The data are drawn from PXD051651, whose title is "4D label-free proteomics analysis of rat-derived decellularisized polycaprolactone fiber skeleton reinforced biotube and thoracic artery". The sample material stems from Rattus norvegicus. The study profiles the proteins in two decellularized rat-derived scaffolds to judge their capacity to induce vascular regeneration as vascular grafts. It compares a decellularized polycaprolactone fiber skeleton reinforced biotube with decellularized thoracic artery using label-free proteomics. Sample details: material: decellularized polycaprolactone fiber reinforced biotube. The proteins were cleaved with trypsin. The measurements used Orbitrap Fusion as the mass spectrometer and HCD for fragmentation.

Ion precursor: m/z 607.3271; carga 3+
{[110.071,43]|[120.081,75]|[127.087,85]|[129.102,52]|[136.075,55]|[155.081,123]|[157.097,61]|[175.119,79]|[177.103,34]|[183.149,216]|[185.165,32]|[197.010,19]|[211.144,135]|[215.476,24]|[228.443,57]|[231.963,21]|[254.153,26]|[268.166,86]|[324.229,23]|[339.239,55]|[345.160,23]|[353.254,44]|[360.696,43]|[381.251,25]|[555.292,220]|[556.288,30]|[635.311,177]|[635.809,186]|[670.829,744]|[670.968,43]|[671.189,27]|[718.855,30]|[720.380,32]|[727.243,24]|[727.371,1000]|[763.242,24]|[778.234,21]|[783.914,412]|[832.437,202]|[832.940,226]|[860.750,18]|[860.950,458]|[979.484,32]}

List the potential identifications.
{"VGPLLAC[+57.0215]LFENQFRR": "99%"}

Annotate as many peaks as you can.
y1 (175.119), y5 (720.380), y5^2+ (360.696), y8^2+ (555.292), y9^2+ (635.311), y10^2+ (670.829), y11^2+ (727.371), y12^2+ (783.914), y13^2+ (832.437), y14^2+ (860.950), b2 (157.097), b3 (254.153), y7-17 (979.484), y11-17^2+ (718.855), a2 (129.102), int. GP-28 (127.087), int. GP (155.081), int. PL-28 (183.149), int. PL (211.144), int. GPL (268.166), int. PLL (324.229), int. LAC[+57.0215] (345.160), int. GPLL (381.251), imm. F (120.081), y9^2+ isotope (635.809), y13^2+ isotope (832.940)

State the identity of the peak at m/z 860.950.
The ion y14^2+ gives the peak at m/z 860.950; it corresponds to the last 14 residues (GPLLACLFENQFRR), charge 2+.

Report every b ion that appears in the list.
b2 and b3.

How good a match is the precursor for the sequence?
From the calculated m/z, 607.3260, an error of +1.7 ppm follows.

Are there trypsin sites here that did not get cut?
1 missed, following R14.